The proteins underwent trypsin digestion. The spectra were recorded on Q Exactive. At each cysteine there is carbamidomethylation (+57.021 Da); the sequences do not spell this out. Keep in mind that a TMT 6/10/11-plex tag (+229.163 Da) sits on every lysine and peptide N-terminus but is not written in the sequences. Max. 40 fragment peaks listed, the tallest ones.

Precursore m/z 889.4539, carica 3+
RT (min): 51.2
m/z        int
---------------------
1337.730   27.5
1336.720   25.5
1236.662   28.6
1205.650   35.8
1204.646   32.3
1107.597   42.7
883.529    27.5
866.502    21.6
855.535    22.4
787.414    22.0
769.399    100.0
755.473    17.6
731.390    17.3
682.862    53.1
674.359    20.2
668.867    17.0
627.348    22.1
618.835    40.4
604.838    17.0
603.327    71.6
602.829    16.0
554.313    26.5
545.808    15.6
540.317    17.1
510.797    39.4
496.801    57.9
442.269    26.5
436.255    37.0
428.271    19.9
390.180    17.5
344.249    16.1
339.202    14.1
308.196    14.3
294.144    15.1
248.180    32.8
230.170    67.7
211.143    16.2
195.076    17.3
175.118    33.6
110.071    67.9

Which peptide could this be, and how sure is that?
- RLQQQHSEQPPLQPS[Phospho]PVMTR [secure]

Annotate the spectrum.
175.118 is y1 | 603.327 is y5 | 755.473 is b4 | 883.529 is b5 | 442.269 is b5++ | 510.797 is b6++ | 554.313 is b7++ | 1236.662 is b8 | 618.835 is b8++ | 682.862 is b9++ | 731.390 is b10++ | 390.180 is y3-NH3 | 769.399 is y7-H3PO4 | 1107.597 is y10-H3PO4 | 1204.646 is y11-H3PO4 | 602.829 is y11-H3PO4++ | 866.502 is b5-NH3 | 855.535 is a5 | 211.143 is int PL | 308.196 is int PPL | 339.202 is int PLQ | 436.255 is int QPPL | 110.071 is imm(H) | 230.170 is whole tag | 1205.650 is y11-H3PO4 M+1

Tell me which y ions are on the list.
y1 and y5.

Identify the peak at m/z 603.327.
Identity of m/z 603.327: y5 - the last 5 residues (PVMTR), charge 1+.

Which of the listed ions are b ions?
b4, b5, b6, b7, b8, b9 and b10.

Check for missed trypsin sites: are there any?
Missed sites: 1, after R1.